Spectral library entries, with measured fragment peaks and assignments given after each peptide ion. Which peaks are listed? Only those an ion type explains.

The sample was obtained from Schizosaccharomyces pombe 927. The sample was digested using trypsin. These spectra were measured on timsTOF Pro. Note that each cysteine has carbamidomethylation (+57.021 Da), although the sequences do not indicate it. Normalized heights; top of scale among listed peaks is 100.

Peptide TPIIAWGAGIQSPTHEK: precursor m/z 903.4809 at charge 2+
294.183:5 (b3-H2O)
299.168:2 (internal GIQ)
312.191:16 (b3)
315.143:2 (internal AWG)
395.267:7 (internal PIIA)
397.281:2 (a4)
425.274:18 (b4)
478.300:2 (b5-H2O)
496.312:17 (b5)
514.257:2 (y4)
581.340:2 (internal PIIAW)
611.314:20 (y5)
682.395:12 (b6)
698.348:17 (y6)
739.415:4 (b7)
810.457:4 (b8)
826.408:9 (y7)
852.948:3 (y16++)
894.973:9 (precursor-NH3++)
939.488:5 (y8)
996.510:10 (y9)
1067.545:4 (y10)
1124.568:24 (y11)
1310.646:5 (y12)
1381.683:6 (y13)
1494.772:7 (y14)
1805.954:100 (precursor)
Estimated probability: 99%

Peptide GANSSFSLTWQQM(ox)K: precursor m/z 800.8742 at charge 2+
294.150:11 (y2)
404.194:11 (y3-H2O)
405.178:17 (y3-NH3)
417.175:14 (b5)
422.207:20 (y3)
486.266:19 (y4-CH4SO)
533.237:18 (y4-NH3)
536.246:14 (a6)
546.233:37 (b6-H2O)
550.267:72 (y4)
564.248:15 (b6)
633.255:14 (b7-H2O)
634.253:19 (b7-NH3)
651.279:12 (b7)
672.347:34 (y5-CH4SO)
736.351:96 (y5)
746.340:19 (b8-H2O)
773.396:38 (y6-CH4SO)
837.392:50 (y6)
848.370:12 (b9-NH3)
886.476:26 (y7-CH4SO)
950.478:62 (y7)
973.510:12 (y8-CH4SO)
1020.499:8 (y8-NH3)
1037.507:100 (y8)
1166.566:8 (y9-H2O)
1184.584:24 (y9)
1271.601:11 (y10)
1272.609:14 (y10 isotope)
1358.636:10 (y11)
Estimated probability: 99%